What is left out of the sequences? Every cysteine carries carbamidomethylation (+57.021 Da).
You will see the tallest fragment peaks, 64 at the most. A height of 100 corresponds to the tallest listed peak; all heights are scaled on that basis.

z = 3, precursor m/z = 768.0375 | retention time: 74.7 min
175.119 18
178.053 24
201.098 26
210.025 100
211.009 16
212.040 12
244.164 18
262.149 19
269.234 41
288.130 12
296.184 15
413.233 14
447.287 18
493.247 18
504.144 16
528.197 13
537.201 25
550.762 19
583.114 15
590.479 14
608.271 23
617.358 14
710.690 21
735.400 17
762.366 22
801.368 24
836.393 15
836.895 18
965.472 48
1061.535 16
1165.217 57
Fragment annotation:
y1	175.119
y2	262.149
y5	617.358
y7^2	413.233
y8^2	493.247
y9^2	550.762
y10^2	608.271
y14^2	801.368
y17^2	965.472
y19^3	710.690
prec-17^3	762.366
Best hit: GDSLSLKGETVN[+0.9840]DCHAEIISR - 90%
Molecular formula: C94H156N28O37S; Explained intensity: 33%; Cleavages seen: 10 of 20; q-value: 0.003; From protein: Double-stranded RNA-specific adenosine deaminase (ADAR, P55265); Location: 896-916; Species: Homo sapiens; Observed mass: 2301.091 Da

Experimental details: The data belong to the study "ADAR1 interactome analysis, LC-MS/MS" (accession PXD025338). Source species: Homo sapiens. Cleaved with trypsin. Fragmentation was carried out by HCD, with Q Exactive as the instrument.